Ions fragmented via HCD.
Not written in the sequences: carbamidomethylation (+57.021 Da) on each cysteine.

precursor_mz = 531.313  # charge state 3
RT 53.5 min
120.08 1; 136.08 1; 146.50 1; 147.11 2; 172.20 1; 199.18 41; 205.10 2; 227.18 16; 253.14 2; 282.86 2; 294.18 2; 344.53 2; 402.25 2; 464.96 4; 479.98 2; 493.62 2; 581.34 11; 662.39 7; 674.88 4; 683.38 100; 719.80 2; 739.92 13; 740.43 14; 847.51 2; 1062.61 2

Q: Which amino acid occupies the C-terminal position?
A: K (lysine).

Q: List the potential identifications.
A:
  LLGFVTNGKPSAIFK 99%

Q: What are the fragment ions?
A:
- y1 +K, 147.11
- y2 +F, 294.18
- y6, 662.39
- y8 +GK, 847.51
- y10 +TN, 1062.61
- y11++ +V, 581.34
- y13++ +GF, 683.38
- y14++ +L, 739.92
- b2 +LL, 227.18
- y13-NH3++, 674.88
- a2, 199.18
- internal GF, 205.10
- immonium F, 120.08
- y14++ isotope, 740.43

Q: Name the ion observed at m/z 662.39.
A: The peak at m/z 662.39 belongs to y6, i.e. the last 6 residues (PSAIFK), charge 1+.

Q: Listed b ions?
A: b2.

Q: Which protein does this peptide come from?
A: Protein Hikeshi (HIKESHI, Q53FT3), residues 69 to 83.

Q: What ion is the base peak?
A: The peak at m/z 683.38 is assigned to y13++, which represents the last 13 residues (GFVTNGKPSAIFK), charge 2+.